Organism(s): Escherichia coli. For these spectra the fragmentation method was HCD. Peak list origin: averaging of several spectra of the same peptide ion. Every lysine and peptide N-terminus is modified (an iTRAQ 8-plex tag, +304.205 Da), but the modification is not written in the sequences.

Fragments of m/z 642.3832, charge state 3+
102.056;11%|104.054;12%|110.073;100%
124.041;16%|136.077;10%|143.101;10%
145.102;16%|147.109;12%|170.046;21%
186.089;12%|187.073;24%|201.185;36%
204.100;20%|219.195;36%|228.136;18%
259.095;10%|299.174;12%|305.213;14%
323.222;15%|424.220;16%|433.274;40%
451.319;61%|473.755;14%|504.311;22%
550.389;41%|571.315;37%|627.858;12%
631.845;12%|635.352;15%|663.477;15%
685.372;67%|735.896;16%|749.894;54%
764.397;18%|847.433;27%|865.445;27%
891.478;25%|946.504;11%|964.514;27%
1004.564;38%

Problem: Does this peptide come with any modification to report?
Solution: No, none to report.

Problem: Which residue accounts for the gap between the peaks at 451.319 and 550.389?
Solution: Taking the difference yields 99.070, in agreement with valine (V), residue mass 99.068.

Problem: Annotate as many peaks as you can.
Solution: y1 = 451.32, y2 = 550.39, y3 = 663.48, b1 = 433.27, b2 = 504.31, b3 = 635.35, b4 = 764.40, b5 = 865.45, b6 = 964.51, b5-H2O = 847.43, b6-H2O = 946.50, internal INA = 299.17, E immonium = 102.06, M immonium = 104.05, cleaved tag = 305.21

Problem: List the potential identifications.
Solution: QAMETVINALVK (prob. 0.99)

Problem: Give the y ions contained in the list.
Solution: y1, y2 and y3.